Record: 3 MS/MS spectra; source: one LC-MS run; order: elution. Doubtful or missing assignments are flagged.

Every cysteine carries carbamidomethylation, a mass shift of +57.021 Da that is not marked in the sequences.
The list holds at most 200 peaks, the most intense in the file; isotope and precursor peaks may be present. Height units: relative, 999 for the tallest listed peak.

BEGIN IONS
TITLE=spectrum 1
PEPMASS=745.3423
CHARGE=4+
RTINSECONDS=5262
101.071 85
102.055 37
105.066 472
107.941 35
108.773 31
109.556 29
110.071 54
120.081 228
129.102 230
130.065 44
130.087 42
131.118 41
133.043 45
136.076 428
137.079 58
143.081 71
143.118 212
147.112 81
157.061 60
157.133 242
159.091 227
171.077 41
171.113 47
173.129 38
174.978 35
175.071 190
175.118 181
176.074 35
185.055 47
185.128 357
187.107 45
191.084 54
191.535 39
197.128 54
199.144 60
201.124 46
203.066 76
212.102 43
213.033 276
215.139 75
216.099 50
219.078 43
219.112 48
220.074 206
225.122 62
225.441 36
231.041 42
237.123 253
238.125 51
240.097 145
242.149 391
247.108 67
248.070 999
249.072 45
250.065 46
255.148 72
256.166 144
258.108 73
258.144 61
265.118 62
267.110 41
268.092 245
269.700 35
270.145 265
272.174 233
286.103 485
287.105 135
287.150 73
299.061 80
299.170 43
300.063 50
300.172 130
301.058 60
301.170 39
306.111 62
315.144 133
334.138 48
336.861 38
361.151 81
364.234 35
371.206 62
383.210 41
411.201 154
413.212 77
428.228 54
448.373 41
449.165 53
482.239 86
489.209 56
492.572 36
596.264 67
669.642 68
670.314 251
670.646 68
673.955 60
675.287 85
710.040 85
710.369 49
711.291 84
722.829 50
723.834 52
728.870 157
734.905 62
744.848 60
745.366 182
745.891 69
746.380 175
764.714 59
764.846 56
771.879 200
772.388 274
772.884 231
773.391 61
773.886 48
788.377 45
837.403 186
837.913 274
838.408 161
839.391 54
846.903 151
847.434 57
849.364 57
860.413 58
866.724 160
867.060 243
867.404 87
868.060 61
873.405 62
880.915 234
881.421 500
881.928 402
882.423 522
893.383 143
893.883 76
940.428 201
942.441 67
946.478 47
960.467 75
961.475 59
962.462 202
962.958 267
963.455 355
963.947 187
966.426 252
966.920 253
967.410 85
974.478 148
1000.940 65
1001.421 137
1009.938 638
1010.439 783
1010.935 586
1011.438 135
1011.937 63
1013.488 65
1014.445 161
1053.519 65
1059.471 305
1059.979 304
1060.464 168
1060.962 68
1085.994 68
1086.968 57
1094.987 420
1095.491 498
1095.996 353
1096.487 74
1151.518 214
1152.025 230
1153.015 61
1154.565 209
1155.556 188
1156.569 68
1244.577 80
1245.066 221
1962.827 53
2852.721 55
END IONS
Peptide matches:
  SCIQWLAVSFSGREPEDENTQEHEK selected as M+2: 99%
Chemical formula: C126H190N36O46S
From protein: Nucleolar pre-ribosomal-associated protein 1 (Urb1, Q571H0)
Taxon: Mus musculus
Assignments: 147.112 (y1); 413.212 (y3); 670.314 (y5); 1014.445 (y8); 849.364 (y14++); 966.426 (y16++); 1009.938 (y17++); 1059.471 (y18++); 1094.987 (y19++); 1151.518 (y20++); 1244.577 (y21++); 248.070 (b2); 361.151 (b3); 489.209 (b4); 675.287 (b5); 788.377 (b6); 129.102 (y1-H2O); 130.087 (y1-NH3); 258.144 (y2-H2O); 130.065 (y2-NH3++); 1000.940 (y17-H2O++); 1001.421 (y17-NH3++); 1085.994 (y19-H2O++); 220.074 (a2); 371.206 (internal WLA); 428.228 (internal IQW); 101.071 (imm(Q)); 102.055 (imm(E)); 110.071 (imm(H)); 120.081 (imm(F)); 133.043 (imm(C(cam))); 159.091 (imm(W)); 249.072 (b2 M+1); 966.920 (y16++ M+1); 1010.439 (y17++ M+1); 1010.935 (y17++ M+2); 1011.438 (y17++ M+3); 1059.979 (y18++ M+1); 1095.491 (y19++ M+1); 1095.996 (y19++ M+2); 1152.025 (y20++ M+1)

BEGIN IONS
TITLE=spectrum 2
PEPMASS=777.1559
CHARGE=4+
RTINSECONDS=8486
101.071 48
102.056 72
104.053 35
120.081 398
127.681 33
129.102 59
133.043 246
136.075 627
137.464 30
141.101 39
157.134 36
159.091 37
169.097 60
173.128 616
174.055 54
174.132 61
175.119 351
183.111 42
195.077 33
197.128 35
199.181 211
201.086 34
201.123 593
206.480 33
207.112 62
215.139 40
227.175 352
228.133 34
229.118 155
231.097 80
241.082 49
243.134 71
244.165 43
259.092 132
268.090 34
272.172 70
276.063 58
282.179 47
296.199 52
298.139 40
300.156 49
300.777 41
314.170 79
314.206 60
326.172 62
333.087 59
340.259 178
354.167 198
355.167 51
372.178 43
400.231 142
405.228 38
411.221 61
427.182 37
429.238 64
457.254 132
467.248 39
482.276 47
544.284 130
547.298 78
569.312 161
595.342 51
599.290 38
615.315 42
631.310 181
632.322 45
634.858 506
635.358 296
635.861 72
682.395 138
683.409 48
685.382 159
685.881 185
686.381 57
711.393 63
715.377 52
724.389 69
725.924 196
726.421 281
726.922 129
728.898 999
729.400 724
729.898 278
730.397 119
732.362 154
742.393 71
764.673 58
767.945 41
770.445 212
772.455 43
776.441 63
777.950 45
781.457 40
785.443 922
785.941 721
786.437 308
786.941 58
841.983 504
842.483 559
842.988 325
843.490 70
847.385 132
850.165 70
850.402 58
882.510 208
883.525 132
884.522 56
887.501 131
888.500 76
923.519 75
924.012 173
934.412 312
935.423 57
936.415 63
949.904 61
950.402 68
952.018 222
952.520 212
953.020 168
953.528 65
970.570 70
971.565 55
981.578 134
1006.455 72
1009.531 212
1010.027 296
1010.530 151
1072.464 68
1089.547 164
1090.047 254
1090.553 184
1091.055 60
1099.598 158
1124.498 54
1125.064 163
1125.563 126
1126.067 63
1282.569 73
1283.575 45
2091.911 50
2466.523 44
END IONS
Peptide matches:
  SILDLAELACDGYLLSTPQRPPLYLER selected as M+2: 99%
Chemical formula: C139H223N35O43S
From protein: Separin (Espl1, P60330)
Taxon: Mus musculus
Assignments: 175.119 (y1); 887.501 (y7); 634.858 (y10++); 685.382 (y11++); 457.254 (y11+++); 728.898 (y12++); 785.443 (y13++); 841.983 (y14++); 923.519 (y15++); 952.018 (y16++); 1009.531 (y17++); 1089.547 (y18++); 1125.064 (y19++); 201.123 (b2); 314.206 (b3); 429.238 (b4); 742.393 (b7); 183.111 (b2-H2O); 296.199 (b3-H2O); 411.221 (b4-H2O); 595.342 (b6-H2O); 724.389 (b7-H2O); 173.128 (a2); 199.181 (internal IL-CO); 201.086 (internal AE); 215.139 (internal EL-CO); 227.175 (internal IL); 229.118 (internal LD); 243.134 (internal EL); 276.063 (internal CD); 300.156 (internal DLA); 314.170 (internal LAE); 333.087 (internal CDG); 101.071 (imm(Q)); 102.056 (imm(E)); 133.043 (imm(C(cam))); 136.075 (imm(Y)); 174.132 (a2 M+1); 635.358 (y10++ M+1); 635.861 (y10++ M+2); 685.881 (y11++ M+1); 686.381 (y11++ M+2); 729.400 (y12++ M+1); 729.898 (y12++ M+2); 730.397 (y12++ M+3); 785.941 (y13++ M+1); 786.437 (y13++ M+2); 786.941 (y13++ M+3); 842.483 (y14++ M+1); 842.988 (y14++ M+2); 843.490 (y14++ M+3); 888.500 (y7 M+1); 952.520 (y16++ M+1); 953.020 (y16++ M+2); 953.528 (y16++ M+3); 1010.027 (y17++ M+1); 1010.530 (y17++ M+2); 1090.047 (y18++ M+1); 1090.553 (y18++ M+2); 1091.055 (y18++ M+3); 1125.563 (y19++ M+1); 1126.067 (y19++ M+2)

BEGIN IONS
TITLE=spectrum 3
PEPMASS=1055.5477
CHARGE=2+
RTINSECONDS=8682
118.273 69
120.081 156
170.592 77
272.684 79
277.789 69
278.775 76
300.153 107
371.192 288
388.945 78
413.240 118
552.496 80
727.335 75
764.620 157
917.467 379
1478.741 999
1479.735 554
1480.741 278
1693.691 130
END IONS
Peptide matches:
  ADILAFPSSGFTDLAEIVSR selected as M+1: 60%
Assignments: 1478.741 (y14); 300.153 (b3); 413.240 (b4); 120.081 (imm(F)); 1479.735 (y14 M+1); 1480.741 (y14 M+2)

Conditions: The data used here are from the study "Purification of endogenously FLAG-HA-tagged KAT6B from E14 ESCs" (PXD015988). The sample originates from Mus musculus. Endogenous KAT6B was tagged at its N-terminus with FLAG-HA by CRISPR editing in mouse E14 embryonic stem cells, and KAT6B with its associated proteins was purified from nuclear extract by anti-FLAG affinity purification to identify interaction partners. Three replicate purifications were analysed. Nuclear extract, anti-FLAG bead pull-down, 3xFLAG peptide elution, SDS-PAGE, in-gel trypsin digestion, StageTip cleanup; nanoLC on 50 cm EASY-Spray column, Orbitrap Fusion Lumos DDA with HCD and ion trap MS2. Recorded for this sample: strain: E14 embryonic stem cells; material: nuclear extract; genotype: endogenous N-terminal FLAG-HA-tagged Kat6b; treatment: FLAG affinity purification, bait KAT6B; extract: anti-FLAG pull-down eluate, in-gel trypsin digest. Proteins were subjected to digestion with trypsin. Acquisition: HCD on Orbitrap Fusion Lumos.